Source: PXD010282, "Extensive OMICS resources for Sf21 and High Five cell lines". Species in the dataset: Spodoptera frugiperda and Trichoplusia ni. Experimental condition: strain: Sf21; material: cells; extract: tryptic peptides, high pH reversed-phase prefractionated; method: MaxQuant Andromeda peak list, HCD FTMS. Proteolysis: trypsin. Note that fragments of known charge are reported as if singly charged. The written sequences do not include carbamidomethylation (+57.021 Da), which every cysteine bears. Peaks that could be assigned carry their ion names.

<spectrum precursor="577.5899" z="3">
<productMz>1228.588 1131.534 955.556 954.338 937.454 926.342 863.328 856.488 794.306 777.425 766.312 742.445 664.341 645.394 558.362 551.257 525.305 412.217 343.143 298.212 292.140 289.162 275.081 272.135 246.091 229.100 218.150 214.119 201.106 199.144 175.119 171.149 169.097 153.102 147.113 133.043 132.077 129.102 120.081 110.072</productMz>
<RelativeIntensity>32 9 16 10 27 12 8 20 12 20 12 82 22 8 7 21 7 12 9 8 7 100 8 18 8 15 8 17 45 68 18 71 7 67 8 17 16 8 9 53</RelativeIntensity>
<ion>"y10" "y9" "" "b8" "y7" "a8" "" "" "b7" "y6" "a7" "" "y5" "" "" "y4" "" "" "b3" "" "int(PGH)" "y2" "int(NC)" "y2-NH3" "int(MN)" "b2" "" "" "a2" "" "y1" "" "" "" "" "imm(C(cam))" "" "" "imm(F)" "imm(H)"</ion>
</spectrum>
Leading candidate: PMNCPGHCLIFDNR
Certainty: tentative
Alternative assignments: PMNCPGHCLLFDNR (tentative)
Mass alone cannot separate the I and L versions.
Observed mass: 1729.748 Da